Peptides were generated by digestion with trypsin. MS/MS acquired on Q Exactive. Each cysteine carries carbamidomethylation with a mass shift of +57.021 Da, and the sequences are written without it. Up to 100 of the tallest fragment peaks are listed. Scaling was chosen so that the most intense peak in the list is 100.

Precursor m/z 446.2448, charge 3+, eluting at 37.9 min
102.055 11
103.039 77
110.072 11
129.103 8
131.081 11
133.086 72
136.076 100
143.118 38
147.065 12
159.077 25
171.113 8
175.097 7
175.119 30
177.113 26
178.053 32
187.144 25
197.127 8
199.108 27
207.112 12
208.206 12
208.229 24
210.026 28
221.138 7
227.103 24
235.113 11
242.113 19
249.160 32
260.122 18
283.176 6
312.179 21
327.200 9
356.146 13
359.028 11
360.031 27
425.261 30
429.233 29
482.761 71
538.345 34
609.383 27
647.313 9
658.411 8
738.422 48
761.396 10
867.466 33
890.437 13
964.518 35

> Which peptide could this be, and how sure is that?
TGTLPEEALLHR
Estimated probability: 0.99

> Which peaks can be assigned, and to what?
mz,ion
102.055,immonium E
110.072,immonium H
131.081,a(2)
159.077,b(2)
175.119,y(1)
242.113,b(3)-H2O
260.122,b(3)
312.179,y(2)
356.146,int. PEE
425.261,y(3)
482.761,y(8)++
538.345,y(4)
609.383,y(5)
738.422,y(6)
867.466,y(7)
964.518,y(8)

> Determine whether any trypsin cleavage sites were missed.
No site was missed.

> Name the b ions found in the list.
b2 and b3.

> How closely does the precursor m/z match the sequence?
Calc. m/z 446.2455, error -1.6 ppm.

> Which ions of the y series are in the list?
y1, y2, y3, y4, y5, y6, y7 and y8.